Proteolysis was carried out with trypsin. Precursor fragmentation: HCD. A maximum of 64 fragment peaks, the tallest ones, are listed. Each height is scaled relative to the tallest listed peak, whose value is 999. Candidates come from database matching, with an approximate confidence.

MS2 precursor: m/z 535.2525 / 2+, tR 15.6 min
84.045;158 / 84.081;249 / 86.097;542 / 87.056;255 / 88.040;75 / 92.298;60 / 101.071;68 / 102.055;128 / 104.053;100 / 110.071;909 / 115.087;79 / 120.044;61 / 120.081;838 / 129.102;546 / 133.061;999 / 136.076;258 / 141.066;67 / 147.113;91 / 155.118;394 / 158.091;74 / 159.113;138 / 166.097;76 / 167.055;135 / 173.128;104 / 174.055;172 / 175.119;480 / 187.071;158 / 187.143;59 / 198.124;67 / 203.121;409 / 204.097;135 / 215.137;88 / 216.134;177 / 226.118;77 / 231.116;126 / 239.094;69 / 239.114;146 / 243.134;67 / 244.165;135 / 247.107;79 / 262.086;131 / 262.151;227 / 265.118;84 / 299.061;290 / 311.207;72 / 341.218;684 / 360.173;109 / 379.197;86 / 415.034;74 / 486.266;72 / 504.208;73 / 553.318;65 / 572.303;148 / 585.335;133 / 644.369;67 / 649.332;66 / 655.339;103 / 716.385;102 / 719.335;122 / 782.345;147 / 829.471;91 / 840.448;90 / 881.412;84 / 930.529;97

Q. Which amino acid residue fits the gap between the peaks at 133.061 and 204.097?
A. A residue mass of 71.037, that of alanine (A), matches the observed gap of 71.036.

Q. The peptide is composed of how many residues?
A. 9 amino acid residues.

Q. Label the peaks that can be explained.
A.
y1 +N: 133.061
y2 +A: 204.097
b2 +SK: 216.134
b5 +LEN: 572.303
b6 +M[Oxidation]: 719.335
b6²⁺: 360.173
y2-NH3: 187.071
b2-H2O: 198.124
b3-H2O: 311.207
b6-CH4SO: 655.339
LENM[Oxidation] internal: 504.208
Imm-E-H2O: 84.045
Imm-K-NH3: 84.081
Imm-L/I: 86.097
Imm-N: 87.056
Imm-E: 102.055
Imm-M: 104.053
Imm-F: 120.081

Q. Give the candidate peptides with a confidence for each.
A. SKLENM[Oxidation]FAN, probability 99%

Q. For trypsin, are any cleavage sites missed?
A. The enzyme failed to cut after K2, giving a count of 1.